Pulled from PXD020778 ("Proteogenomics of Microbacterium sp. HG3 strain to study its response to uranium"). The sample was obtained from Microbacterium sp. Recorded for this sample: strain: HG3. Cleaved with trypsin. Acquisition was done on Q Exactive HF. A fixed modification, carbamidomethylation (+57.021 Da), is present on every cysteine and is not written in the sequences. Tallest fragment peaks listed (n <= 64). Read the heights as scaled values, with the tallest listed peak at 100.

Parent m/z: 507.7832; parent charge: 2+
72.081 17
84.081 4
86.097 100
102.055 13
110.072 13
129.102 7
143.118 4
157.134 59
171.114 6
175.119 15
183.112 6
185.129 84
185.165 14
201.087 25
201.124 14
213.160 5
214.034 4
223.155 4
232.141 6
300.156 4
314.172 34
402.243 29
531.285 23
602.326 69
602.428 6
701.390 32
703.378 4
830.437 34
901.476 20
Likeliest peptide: LAEVAEGIGR [99%]
Modifications: none | Chemical formula: C43H75N13O15 | Calculated monoisotopic mass: 1013.5506 Da | Share of listed intensity explained: 88% | Bonds covered: 8 of 9 | Residues the ladder does not order: G7-I8
Ion assignments:
| m/z | ion |
|---|---|
| 86.097 | immonium L/I |
| 185.129 | b2 |
| 602.326 | y6 |
| 157.134 | a2 |
| 314.172 | b3 |
| 830.437 | y8 |
| 701.390 | y7 |
| 402.243 | y4 |
| 201.087 | int AE |
| 531.285 | y5 |
| 901.476 | y9 |
| 72.081 | immonium V |
| 175.119 | y1 |
| 102.055 | immonium E |
| 232.141 | y2 |
| 171.114 | int VA |
| 300.156 | int AEV |
| 143.118 | int VA-CO |